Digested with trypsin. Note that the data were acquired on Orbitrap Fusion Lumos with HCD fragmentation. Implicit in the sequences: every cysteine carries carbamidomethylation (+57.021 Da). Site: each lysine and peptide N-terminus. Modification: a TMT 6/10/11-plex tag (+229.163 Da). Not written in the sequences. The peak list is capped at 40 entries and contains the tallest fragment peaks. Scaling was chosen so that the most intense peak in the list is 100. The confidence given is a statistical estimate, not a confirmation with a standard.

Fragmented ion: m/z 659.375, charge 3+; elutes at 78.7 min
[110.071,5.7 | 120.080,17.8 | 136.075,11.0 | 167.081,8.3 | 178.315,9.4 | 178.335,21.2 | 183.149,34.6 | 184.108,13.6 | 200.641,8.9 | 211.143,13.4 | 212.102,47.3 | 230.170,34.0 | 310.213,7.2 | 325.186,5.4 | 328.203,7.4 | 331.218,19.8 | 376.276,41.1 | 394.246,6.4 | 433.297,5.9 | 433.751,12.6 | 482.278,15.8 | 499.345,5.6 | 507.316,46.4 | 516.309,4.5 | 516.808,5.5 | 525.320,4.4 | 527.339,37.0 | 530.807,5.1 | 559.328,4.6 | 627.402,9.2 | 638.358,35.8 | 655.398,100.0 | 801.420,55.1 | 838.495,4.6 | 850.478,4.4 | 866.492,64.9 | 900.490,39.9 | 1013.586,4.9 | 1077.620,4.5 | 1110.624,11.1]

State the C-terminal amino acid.
K (lysine).

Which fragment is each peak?
136.075 is immonium Y, 183.149 is PI-CO internal, 184.108 is PN-CO internal, 211.143 is PI internal, 212.102 is PN internal, 230.170 is intact tag, 310.213 is PIV internal, 325.186 is PVQ internal, 331.218 is b1, 376.276 is y1, 499.345 is a3, 507.316 is y2, 527.339 is b3, 627.402 is a4, 638.358 is y3, 655.398 is b4, 801.420 is y4, 838.495 is a6, 866.492 is b6, 900.490 is y5, 1110.624 is y7

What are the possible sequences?
* TPVQPNPIVYMMK 99%

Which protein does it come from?
NADH dehydrogenase [ubiquinone] 1 beta subcomplex subunit 10 (NDUFB10, O96000), residues 17 to 29.

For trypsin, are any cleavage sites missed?
No, none.

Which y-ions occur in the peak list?
y1, y2, y3, y4, y5 and y7.

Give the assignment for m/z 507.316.
m/z 507.316 is labelled y2, which refers to the last 2 residues (MK), charge 1+.